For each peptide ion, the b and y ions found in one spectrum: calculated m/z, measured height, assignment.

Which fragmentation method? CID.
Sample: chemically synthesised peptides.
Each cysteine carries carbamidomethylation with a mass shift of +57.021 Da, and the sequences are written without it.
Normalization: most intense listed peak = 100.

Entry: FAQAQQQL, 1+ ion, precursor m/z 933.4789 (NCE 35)
347.171 10 b3
388.219 9 y3
418.208 11 b4
516.278 10 y4
546.267 35 b5
587.315 16 y5
674.326 71 b6
715.373 25 y6
786.410 3 y7
802.384 100 b7

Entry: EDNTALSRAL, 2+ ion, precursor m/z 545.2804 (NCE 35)
203.139 11 y2
245.077 3 b2
315.700 3 y6²⁺
359.240 26 y3
366.224 5 y7²⁺
423.246 4 y8²⁺
444.215 11 b8²⁺
446.272 100 y4
460.167 12 b4
479.733 67 b9²⁺
531.205 21 b5
559.356 93 y5
630.393 39 y6
644.289 15 b6
731.321 12 b7
845.484 7 y8
887.422 18 b8
958.459 8 b9

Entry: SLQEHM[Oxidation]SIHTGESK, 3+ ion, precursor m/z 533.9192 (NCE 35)
201.123 17 b2
234.145 27 y2
329.182 5 b3
329.661 12 y6²⁺
386.203 2 y7²⁺
415.179 2 b7²⁺
420.209 11 y4
429.719 7 y8²⁺
458.225 16 b4
471.721 5 b8²⁺
503.237 20 y9²⁺
521.257 45 y5
540.251 7 b9²⁺
571.767 50 y10²⁺
590.774 10 b10²⁺
595.283 13 b5
619.285 5 b11²⁺
636.288 28 y11²⁺
658.315 29 y6
683.806 100 b12²⁺
700.317 57 y12²⁺
727.322 26 b13²⁺
742.319 5 b6
756.859 2 y13²⁺
771.400 1 y7
829.351 5 b7
858.432 5 y8
942.435 7 b8
1005.467 2 y9

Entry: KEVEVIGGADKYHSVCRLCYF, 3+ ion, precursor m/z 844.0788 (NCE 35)
258.145 3 b2
329.150 3 y2
357.213 6 b3
486.256 4 b4
489.180 4 y3
509.236 2 y7²⁺
585.324 14 b5
602.264 5 y4
621.281 17 y9²⁺
645.340 4 b12²⁺
698.408 22 b6
702.813 8 y10²⁺
713.870 31 b13²⁺
755.430 9 b7
757.386 17 b14²⁺
758.365 26 y5
766.860 57 y11²⁺
806.920 7 b15²⁺
812.451 9 b8
824.374 7 y12²⁺
859.893 4 y13²⁺
883.488 3 b9
886.935 3 b16²⁺
888.403 22 y14²⁺
916.914 100 y15²⁺
918.396 35 y6
964.986 16 b17²⁺
973.456 99 y16²⁺
998.515 25 b10
1017.464 16 y7
1021.528 16 b18²⁺
1022.990 59 y17²⁺
1087.511 54 y18²⁺
1101.543 13 b19²⁺
1104.496 46 y8
1126.610 7 b11
1137.046 96 y19²⁺
1183.075 6 b20²⁺
1201.567 84 y20²⁺
1241.555 20 y9
1289.674 6 b12
1404.619 6 y10
1532.714 4 y11

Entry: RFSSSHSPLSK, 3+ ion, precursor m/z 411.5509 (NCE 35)
147.113 9 y1
234.145 13 y2
334.690 30 y6²⁺
351.670 61 b6²⁺
391.209 4 b3
395.186 100 b7²⁺
444.282 52 y4
478.241 9 b4
500.254 35 b9²⁺
531.314 70 y5
543.770 22 b10²⁺
565.273 39 b5
668.373 4 y6
702.332 4 b6
789.364 9 b7

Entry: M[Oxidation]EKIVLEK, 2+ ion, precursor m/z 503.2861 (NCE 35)
147.113 10 y1
244.658 7 y4²⁺
259.636 14 b4²⁺
276.155 14 y2
277.085 10 b2
301.200 7 y5²⁺
365.247 10 y6²⁺
365.712 7 b6²⁺
389.239 38 y3
405.180 14 b3
429.768 7 y7²⁺
430.233 10 b7²⁺
488.308 100 y4
518.264 17 b4
601.392 59 y5
617.333 28 b5
729.487 48 y6
730.417 45 b6
858.529 14 y7
859.459 55 b7

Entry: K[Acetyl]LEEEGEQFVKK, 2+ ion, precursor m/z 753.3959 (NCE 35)
275.208 13 y2
284.197 26 b2
374.276 7 y3
413.239 28 b3
429.198 3 b7²⁺
521.345 20 y4
542.282 13 b4
547.280 1 y9²⁺
566.761 3 b9²⁺
611.801 14 y10²⁺
649.403 23 y5
668.343 14 y11²⁺
671.325 15 b5
680.343 3 b11²⁺
728.346 4 b6
778.446 7 y6
835.467 69 y7
857.389 13 b7
964.510 49 y8
985.447 13 b8
1093.552 60 y9
1132.516 12 b9
1222.595 100 y10
1231.584 37 b10
1335.679 12 y11
1359.679 11 b11

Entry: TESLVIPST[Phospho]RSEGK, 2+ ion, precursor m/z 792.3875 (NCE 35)
231.098 3 b2
318.130 7 b3
420.209 3 y4
431.214 6 b4
471.208 9 y8²⁺
527.750 9 y9²⁺
530.282 22 b5
576.310 12 y5
577.284 11 y10²⁺
582.787 2 b10²⁺
626.303 11 b11²⁺
633.826 18 y11²⁺
643.366 29 b6
677.342 46 y12²⁺
690.824 2 b12²⁺
719.335 6 b13²⁺
740.419 9 b7
741.864 3 y13²⁺
757.324 22 y6
827.451 2 b8
844.356 28 y7
941.409 100 y8
1008.465 2 b9
1054.493 48 y9
1153.561 12 y10
1164.566 3 b10
1251.598 2 b11
1353.677 1 y12
1380.641 12 b12
1437.662 2 b13

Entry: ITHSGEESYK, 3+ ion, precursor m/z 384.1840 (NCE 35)
147.113 5 y1
199.108 2 y3²⁺
310.176 2 y2
313.151 7 b6²⁺
352.198 18 b3
356.661 7 y6²⁺
377.672 100 b7²⁺
397.208 11 y3
400.177 5 y7²⁺
421.188 2 b8²⁺
439.230 5 b4
468.707 7 y8²⁺
502.720 7 b9²⁺
519.230 73 y9²⁺
526.251 20 y4
625.294 2 b6
799.347 5 y7

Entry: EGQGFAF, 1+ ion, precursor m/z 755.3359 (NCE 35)
315.130 5 b3
372.151 2 b4
384.192 2 y3
441.213 5 y4
519.220 50 b5
569.272 15 y5
590.257 100 b6